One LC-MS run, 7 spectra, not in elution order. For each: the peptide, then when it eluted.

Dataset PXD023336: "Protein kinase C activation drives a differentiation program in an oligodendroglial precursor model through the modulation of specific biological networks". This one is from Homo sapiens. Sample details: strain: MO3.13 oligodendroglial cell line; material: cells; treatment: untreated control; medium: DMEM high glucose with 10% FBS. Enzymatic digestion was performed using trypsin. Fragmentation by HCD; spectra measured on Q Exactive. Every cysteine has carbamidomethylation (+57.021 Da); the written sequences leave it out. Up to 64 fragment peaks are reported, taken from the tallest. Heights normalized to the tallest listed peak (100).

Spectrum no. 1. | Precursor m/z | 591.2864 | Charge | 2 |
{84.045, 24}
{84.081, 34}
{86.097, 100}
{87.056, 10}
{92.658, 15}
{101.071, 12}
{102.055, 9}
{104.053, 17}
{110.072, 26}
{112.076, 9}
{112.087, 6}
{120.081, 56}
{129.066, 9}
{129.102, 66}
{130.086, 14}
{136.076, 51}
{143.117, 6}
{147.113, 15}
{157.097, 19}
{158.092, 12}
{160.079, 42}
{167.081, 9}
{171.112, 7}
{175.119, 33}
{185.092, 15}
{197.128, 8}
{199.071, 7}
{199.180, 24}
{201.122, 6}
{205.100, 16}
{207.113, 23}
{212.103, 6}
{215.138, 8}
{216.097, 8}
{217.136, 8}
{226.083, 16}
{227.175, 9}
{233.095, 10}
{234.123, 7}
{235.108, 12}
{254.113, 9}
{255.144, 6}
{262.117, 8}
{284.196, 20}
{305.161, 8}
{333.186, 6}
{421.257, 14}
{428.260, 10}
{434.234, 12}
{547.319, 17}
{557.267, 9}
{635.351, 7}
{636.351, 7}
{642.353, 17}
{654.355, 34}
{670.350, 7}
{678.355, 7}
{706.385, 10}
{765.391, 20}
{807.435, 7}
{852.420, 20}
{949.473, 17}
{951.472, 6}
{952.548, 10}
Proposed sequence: MTPSSMLTTGR
ID confidence: firm, 99%
Also possible: -
Ions assigned: 86.097 -> imm(L/I), 104.053 -> imm(M), 112.087 -> imm(R-17), 158.092 -> y1-17, 175.119 -> y1, 205.100 -> a2, 233.095 -> b2, 333.186 -> y3, 434.234 -> y4, 547.319 -> y5, 678.355 -> y6, 765.391 -> y7, 852.420 -> y8, 949.473 -> y9
RT (min): 45.4

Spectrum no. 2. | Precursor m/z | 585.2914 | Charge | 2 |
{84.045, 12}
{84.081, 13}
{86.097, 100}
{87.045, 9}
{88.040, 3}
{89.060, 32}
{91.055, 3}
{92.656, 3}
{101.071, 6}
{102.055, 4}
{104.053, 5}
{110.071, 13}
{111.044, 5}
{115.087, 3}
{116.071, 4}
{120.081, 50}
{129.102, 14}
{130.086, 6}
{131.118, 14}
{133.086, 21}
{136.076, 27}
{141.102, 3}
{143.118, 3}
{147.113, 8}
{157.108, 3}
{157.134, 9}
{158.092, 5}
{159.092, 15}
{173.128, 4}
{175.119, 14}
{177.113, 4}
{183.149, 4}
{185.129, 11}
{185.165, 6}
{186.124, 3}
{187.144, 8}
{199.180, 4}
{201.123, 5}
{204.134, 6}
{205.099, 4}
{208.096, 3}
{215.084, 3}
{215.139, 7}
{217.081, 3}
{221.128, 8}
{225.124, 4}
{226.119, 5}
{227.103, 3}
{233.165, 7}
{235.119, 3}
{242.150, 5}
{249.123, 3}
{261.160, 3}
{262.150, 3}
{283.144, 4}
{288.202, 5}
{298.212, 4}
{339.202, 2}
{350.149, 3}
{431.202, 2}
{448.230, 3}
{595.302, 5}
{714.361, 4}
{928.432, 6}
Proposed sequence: LQGFEFWSR
ID confidence: firm, 99%
Also possible: -
Ions assigned: 84.045 -> imm(E-18), 86.097 -> imm(L/I), 101.071 -> imm(Q), 102.055 -> imm(E), 120.081 -> imm(F), 157.108 -> y1-18, 158.092 -> y1-17, 159.092 -> imm(W), 175.119 -> y1, 225.124 -> b2-17, 242.150 -> b2, 262.150 -> y2, 431.202 -> y3-17, 448.230 -> y3, 595.302 -> y4, 928.432 -> y7
RT (min): 91.3

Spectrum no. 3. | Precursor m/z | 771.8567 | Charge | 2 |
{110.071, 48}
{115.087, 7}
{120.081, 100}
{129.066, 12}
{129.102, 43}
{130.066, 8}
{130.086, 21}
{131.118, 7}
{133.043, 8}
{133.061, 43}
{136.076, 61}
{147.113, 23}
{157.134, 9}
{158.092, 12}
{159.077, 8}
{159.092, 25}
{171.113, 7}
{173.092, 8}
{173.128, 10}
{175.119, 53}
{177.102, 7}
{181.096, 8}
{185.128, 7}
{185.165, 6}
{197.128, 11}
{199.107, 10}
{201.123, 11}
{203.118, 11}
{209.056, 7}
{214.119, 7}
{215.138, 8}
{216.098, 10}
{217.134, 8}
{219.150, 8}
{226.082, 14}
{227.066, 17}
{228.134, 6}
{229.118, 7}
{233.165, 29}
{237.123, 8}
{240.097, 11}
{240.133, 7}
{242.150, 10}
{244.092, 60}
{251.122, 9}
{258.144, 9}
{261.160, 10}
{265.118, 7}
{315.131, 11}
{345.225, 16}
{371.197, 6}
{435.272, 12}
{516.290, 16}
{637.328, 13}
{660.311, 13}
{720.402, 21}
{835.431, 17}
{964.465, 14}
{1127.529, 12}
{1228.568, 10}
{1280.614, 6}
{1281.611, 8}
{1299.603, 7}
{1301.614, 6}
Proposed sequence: DQATYEDFVEGLR
ID confidence: firm, 99%
Also possible: -
Ions assigned: 120.081 -> imm(F), 136.076 -> imm(Y), 158.092 -> y1-17, 171.113 -> int. GL, 173.092 -> int. AT, 175.119 -> y1, 201.123 -> int. VE-28, 216.098 -> a2, 226.082 -> b2-18, 227.066 -> b2-17, 229.118 -> int. VE, 237.123 -> int. TY-28, 244.092 -> b2, 265.118 -> int. TY, 315.131 -> b3, 345.225 -> y3, 720.402 -> y6, 835.431 -> y7, 964.465 -> y8, 1127.529 -> y9, 1228.568 -> y10, 1281.611 -> y11-18, 1299.603 -> y11
RT (min): 86.3

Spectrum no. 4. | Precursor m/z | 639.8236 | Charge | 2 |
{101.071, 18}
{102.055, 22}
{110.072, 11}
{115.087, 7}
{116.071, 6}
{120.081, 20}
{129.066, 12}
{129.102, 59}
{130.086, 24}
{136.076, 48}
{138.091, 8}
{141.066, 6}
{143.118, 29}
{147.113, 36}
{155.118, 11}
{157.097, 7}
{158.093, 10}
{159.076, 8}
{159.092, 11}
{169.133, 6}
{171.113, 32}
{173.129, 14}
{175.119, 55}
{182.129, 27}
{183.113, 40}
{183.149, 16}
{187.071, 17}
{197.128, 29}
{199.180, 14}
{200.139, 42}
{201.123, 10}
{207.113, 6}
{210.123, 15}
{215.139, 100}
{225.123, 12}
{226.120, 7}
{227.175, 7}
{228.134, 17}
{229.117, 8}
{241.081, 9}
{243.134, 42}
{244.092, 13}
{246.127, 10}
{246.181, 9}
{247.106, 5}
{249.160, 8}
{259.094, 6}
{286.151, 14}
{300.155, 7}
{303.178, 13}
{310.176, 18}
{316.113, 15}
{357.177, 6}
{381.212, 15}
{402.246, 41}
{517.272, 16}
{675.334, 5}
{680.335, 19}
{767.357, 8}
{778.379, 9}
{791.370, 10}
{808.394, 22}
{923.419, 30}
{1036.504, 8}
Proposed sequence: ELIDQYDVQR
ID confidence: good, 90%
Also possible: -
Ions assigned: 101.071 -> imm(Q), 102.055 -> a1, 136.076 -> imm(Y), 158.093 -> y1-17, 175.119 -> y1, 215.139 -> a2, 225.123 -> b2-18, 243.134 -> b2, 286.151 -> y2-17, 303.178 -> y2, 357.177 -> int. IDQ, 402.246 -> y3, 517.272 -> y4, 680.335 -> y5, 791.370 -> y6-17, 808.394 -> y6, 923.419 -> y7, 1036.504 -> y8
RT (min): 44.9

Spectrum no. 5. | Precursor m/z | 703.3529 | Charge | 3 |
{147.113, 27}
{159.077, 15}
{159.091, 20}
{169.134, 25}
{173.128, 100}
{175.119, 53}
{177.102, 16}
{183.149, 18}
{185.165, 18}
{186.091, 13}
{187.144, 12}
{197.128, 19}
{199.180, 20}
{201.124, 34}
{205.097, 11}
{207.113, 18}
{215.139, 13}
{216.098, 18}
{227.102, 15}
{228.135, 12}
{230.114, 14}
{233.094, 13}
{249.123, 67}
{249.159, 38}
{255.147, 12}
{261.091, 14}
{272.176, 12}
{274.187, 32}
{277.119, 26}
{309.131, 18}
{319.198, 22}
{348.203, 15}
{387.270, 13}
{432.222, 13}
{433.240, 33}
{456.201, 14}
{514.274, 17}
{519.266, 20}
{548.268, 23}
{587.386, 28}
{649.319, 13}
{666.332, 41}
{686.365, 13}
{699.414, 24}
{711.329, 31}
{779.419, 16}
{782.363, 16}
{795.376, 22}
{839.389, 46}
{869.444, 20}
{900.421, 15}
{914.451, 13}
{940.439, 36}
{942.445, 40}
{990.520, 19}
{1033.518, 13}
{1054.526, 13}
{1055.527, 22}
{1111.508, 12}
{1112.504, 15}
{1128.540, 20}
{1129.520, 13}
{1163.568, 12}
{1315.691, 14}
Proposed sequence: FEPIHGNFLLTGAYDNTAK
ID confidence: firm, 99%
Also possible: -
Ions assigned: 147.113 -> y1, 201.124 -> y2-17, 230.114 -> int. TGA, 249.123 -> a2, 277.119 -> b2, 309.131 -> int. HGN, 319.198 -> y3, 348.203 -> int. PIH, 432.222 -> int. GNFL, 433.240 -> y4, 456.201 -> int. HGNF, 519.266 -> b9-18^2+, 548.268 -> y5, 666.332 -> int. PIHGNF, 711.329 -> y6, 782.363 -> y7, 795.376 -> b7, 839.389 -> y8, 914.451 -> a8, 940.439 -> y9, 942.445 -> b8, 1054.526 -> p^2+, 1055.527 -> b9
RT (min): 87.8

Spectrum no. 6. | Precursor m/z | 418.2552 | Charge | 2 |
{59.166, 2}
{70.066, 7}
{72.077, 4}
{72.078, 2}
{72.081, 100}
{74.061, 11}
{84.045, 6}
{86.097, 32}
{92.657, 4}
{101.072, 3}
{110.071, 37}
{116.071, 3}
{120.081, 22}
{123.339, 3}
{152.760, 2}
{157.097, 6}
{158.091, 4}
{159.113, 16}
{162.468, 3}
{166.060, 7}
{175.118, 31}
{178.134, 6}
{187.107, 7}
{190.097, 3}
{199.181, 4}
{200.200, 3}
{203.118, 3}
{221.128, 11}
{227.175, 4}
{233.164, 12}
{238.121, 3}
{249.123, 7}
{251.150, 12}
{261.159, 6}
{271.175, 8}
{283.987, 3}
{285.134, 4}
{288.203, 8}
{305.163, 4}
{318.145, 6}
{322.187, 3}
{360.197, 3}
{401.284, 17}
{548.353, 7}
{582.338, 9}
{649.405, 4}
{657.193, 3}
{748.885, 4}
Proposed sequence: VSTFLLR
ID confidence: firm, 99%
Also possible: -
Ions assigned: 72.081 -> imm(V), 74.061 -> imm(T), 86.097 -> imm(L/I), 120.081 -> imm(F), 158.091 -> y1-17, 159.113 -> a2, 175.118 -> y1, 187.107 -> b2, 199.181 -> int. LL-28, 221.128 -> int. TF-28, 227.175 -> int. LL, 233.164 -> int. FL-28, 249.123 -> int. TF, 261.159 -> int. FL, 271.175 -> y2-17, 288.203 -> y2, 401.284 -> y3, 548.353 -> y4, 649.405 -> y5
RT (min): 59.5

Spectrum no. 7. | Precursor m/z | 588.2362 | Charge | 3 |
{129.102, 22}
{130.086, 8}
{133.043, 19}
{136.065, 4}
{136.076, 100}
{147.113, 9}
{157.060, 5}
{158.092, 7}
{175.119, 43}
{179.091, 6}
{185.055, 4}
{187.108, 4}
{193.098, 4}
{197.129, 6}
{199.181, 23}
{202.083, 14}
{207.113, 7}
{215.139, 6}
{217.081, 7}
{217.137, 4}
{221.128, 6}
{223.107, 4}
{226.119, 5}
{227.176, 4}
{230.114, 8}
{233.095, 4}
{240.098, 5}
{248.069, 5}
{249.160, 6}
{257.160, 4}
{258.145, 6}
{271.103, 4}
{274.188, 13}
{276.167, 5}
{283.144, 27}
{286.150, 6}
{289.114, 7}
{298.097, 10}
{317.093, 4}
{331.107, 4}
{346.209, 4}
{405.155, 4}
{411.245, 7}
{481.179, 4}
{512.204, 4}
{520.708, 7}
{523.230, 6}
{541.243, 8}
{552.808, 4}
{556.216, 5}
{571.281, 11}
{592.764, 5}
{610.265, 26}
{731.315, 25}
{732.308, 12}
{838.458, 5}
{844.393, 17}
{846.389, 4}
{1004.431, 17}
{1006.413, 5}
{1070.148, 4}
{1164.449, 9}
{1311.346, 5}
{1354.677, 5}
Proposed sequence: FYSNSCCLCCHVR
ID confidence: firm, 99%
Also possible: -
Ions assigned: 133.043 -> imm(C(cam)), 136.076 -> imm(Y), 158.092 -> y1-17, 175.119 -> y1, 202.083 -> int. SN, 248.069 -> int. SC, 257.160 -> y2-17, 271.103 -> int. SNS-18, 274.188 -> y2, 283.144 -> a2, 289.114 -> int. SNS, 298.097 -> int. CH, 411.245 -> y3, 512.204 -> b4, 571.281 -> y4, 731.315 -> y5, 844.393 -> y6, 1004.431 -> y7, 1164.449 -> y8
RT (min): 31.9